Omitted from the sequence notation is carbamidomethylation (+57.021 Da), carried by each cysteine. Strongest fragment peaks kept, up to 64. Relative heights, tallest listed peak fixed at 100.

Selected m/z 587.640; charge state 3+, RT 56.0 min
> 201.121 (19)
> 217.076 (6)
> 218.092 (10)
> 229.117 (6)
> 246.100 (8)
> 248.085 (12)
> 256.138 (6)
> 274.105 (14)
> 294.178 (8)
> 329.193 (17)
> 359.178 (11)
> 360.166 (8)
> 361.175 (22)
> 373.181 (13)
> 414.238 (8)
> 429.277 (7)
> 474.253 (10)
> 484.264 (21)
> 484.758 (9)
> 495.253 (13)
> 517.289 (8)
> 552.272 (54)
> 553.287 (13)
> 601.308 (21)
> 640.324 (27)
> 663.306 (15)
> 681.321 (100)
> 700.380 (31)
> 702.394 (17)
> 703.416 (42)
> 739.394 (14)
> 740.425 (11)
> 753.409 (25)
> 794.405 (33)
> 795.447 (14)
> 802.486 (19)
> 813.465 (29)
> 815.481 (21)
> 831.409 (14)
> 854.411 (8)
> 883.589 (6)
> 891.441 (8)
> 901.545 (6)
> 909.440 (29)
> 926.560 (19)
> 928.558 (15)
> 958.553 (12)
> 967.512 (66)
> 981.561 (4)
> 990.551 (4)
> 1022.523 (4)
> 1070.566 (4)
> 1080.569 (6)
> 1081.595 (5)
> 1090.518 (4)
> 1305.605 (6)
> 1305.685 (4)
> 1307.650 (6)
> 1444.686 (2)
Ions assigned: 681.321: y_7, 967.512: b_9, 552.272: y_6, 794.405: y_8, 909.440: y_9, 484.264: b_9^2+, 663.306: y_7-H2O, 274.105: int. EGS, 739.394: b_7, 831.409: y_16^2+, 495.253: y_5, 294.178: y_2, 414.238: int. DIKG, 1022.523: y_10
Proposed peptide: VDIKGPELDIEGSGGFK, 0.50; else VDLKGPELDIEGSGGFK, 0.50
Leucine and isoleucine cannot be told apart here.
Observed mass: 1759.898 Da

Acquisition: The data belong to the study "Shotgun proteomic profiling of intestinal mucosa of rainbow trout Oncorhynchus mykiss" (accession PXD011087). Biological source: Oncorhynchus mykiss. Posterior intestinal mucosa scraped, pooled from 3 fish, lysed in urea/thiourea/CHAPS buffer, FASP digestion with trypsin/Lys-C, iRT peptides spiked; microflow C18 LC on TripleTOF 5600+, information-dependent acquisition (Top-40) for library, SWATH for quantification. Sample conditions: material: posterior intestinal mucosa; treatment: mock exposure (sterile tryptic soya broth); time: 3 days post exposure; extract: FASP tryptic digest. Digest: trypsin. These spectra were measured on TripleTOF 5600.